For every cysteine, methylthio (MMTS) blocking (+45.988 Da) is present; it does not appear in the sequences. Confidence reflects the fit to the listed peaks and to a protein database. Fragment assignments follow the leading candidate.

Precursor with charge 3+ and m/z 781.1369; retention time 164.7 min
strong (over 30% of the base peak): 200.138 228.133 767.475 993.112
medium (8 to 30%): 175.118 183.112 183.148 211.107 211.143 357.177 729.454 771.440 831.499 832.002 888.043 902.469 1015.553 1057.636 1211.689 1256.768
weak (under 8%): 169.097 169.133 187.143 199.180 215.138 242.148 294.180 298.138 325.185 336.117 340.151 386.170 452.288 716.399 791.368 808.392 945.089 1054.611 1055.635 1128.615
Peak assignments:
y1 +R 175.118
y6 729.454
y9 +PID 1054.611
y13^2+ 767.475
y14^2+ +Q 831.499
y15^2+ +L 888.043
y17^2+ +PL 993.112
y18^2+ +E 1057.636
b2 +NL 228.133
b3 +E 357.177
b2-NH3 211.107
b3-NH3 340.151
a2 200.138
internal PL-CO 183.148
internal LT-CO 187.143
internal PL 211.143
internal LT 215.138
internal LQ 242.148
y14^2+ 13C 832.002
Proposed sequence: NLEPLLQPLLRPIDQVILTR
Confidence: 0.90
Alternative assignments: none close
Calculated mass: 2340.3893 Da | Explained intensity: 76% | Organism: Saccharomyces cerevisiae | Measured neutral mass: 2340.389 Da

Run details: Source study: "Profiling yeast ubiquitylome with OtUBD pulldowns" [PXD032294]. The origin of the sample is Saccharomyces cerevisiae. Experimental condition: material: whole cell lysate, affinity pulldown eluate; medium: YPD; time: mid-exponential phase. Proteins were cut into peptides with trypsin. The instrument was Q Exactive.